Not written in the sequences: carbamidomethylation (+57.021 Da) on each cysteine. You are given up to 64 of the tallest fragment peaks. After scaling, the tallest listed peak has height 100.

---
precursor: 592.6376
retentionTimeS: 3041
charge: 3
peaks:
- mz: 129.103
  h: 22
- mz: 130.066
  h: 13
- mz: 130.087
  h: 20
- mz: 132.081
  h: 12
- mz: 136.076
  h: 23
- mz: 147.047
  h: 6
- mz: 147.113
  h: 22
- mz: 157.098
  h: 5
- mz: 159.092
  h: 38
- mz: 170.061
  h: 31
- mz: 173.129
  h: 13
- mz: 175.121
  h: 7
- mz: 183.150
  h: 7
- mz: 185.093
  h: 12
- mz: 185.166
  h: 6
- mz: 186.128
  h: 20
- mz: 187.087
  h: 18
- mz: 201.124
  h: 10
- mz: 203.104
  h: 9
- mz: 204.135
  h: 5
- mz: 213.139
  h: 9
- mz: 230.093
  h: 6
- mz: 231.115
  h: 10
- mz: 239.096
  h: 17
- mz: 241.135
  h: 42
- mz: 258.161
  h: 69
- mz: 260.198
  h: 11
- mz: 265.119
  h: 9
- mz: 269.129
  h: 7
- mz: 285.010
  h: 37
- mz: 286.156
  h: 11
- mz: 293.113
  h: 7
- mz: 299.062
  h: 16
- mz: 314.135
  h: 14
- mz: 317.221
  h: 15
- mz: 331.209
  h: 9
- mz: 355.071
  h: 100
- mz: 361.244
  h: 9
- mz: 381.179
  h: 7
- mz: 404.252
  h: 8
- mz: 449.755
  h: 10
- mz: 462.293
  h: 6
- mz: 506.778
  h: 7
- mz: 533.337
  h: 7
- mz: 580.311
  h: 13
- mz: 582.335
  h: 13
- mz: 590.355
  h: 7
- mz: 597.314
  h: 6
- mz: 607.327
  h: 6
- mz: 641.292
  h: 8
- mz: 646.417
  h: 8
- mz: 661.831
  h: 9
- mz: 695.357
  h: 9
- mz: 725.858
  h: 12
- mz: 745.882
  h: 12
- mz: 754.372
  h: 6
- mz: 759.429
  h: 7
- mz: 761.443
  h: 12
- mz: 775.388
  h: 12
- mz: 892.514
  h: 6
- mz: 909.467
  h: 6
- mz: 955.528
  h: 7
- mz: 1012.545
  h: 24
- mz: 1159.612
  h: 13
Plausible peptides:
1. WVTTEFGGHDIATTLK: confident
Precursor mass error: +1.1 ppm | Matched intensity: 35% | Bond coverage: 13 of 15 | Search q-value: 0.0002 | Order taken from the database: W1-V2, T4-E5
Peak labels:
ion	m/z
y1-H2O	129.10
y1-NH3	130.09
y1	147.11
W immonium	159.09
a2	258.16
y2	260.20
b2	286.16
y3	361.24
y8²⁺	449.76
y4	462.29
y10²⁺	506.78
y5	533.34
y11²⁺	580.31
y6	646.42
y13²⁺	695.36
y14²⁺	745.88
y7	761.44
y9	955.53
y10	1012.55
y11	1159.61

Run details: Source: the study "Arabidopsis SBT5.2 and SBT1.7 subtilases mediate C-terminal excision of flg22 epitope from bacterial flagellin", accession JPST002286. Conditions of this sample: organism: Arabidopsis thaliana; strain: Columbia; material: submerged culture medium; genotype: wild type; medium: B5 liquid medium with 1% sucrose; extract: Lys-C/trypsin digest. Protease: trypsin. Measured on Q Exactive (HCD).